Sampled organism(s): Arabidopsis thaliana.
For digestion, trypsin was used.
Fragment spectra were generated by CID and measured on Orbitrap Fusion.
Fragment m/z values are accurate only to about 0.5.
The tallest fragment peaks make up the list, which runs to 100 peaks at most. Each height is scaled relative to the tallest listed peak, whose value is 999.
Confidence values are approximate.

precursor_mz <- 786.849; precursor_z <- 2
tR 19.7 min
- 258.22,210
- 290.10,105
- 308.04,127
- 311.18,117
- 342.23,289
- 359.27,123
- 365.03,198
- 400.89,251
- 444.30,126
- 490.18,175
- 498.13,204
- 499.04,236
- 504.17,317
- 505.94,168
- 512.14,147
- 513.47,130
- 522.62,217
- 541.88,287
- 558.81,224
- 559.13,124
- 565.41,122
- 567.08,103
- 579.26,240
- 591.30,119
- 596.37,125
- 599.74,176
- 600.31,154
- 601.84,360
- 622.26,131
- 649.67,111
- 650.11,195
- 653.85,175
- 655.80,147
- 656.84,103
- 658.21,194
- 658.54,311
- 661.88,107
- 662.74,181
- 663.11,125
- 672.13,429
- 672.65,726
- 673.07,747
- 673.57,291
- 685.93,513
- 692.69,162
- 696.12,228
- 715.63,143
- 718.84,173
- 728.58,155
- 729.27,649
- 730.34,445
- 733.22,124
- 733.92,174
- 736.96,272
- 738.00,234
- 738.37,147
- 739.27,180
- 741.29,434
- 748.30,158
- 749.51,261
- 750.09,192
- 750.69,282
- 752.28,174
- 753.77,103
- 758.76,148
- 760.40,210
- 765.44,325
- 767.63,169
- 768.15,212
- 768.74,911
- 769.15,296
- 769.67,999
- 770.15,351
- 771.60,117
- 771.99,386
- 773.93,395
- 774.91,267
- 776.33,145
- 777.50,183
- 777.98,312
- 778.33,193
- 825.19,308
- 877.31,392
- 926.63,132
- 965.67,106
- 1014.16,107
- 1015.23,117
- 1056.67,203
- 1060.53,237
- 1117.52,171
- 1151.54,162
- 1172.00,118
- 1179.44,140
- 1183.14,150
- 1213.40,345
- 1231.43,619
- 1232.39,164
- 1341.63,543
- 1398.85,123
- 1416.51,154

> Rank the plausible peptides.
1. GQRPQEEEEEEGR: 99%

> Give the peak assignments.
b3 (342.23) | y4 (490.18) | y8^2 (504.17) | b5 (567.08) | b6 (696.12) | y6 (748.30) | precursor-H2O^2 (777.98) | b7 (825.19) | y7 (877.31) | y10 (1231.43) | y10 M+1 (1232.39) | b11 (1341.63)

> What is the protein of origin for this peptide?
12S seed storage protein CRA1 (CRA1, P15455), residues 264 to 276 (shared; other genes: 4).

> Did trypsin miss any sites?
None.